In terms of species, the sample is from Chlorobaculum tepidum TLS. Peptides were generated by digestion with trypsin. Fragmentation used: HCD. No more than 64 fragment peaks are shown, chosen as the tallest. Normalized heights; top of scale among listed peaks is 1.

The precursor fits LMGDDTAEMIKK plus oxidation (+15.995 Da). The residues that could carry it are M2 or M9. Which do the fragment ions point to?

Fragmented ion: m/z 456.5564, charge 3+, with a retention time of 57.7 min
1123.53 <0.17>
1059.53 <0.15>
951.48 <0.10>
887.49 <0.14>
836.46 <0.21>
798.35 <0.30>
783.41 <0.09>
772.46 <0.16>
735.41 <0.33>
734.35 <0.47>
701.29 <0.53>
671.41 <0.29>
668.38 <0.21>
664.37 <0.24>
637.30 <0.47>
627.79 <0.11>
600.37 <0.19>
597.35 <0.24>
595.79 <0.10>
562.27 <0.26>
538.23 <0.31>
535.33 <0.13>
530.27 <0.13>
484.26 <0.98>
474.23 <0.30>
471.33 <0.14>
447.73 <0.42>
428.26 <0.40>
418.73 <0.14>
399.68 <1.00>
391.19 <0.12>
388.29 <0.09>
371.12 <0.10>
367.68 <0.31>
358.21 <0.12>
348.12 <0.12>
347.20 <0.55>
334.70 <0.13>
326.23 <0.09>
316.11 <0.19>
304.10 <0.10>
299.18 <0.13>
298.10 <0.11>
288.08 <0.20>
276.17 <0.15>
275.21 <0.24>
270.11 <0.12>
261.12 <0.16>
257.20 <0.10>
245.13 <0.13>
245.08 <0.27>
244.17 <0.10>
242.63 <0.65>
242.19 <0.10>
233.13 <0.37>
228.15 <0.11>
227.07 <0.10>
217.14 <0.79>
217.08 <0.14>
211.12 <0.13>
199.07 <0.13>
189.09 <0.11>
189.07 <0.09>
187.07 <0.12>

The site that agrees with y10++ at 562.27, y5 at 664.37 and y6 at 735.41 is M9 and not M2. The modified site is M9, giving LMGDDTAEM(+15.99)IKK.

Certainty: 99%
Fragment annotation: y2 275.21; y3 388.29; y4 535.33; y5 664.37; y6 735.41; y7 836.46; y7++ 418.73; y8 951.48; y10 1123.53; y10++ 562.27; y11++ 627.79; b2 245.13; y2-H2O 257.20; y4-CH4SO 471.33; y5-CH4SO 600.37; y6-CH4SO 671.41; y7-CH4SO 772.46; y8-CH4SO 887.49; y10-CH4SO 1059.53; y10-CH4SO++ 530.27; y11-CH4SO++ 595.79; a2 217.14
Probably co-isolated: IPYM(+15.99)TDR (2+, m/z 456.22): y3 391.19; y4 538.23; y5 701.29; y6 798.35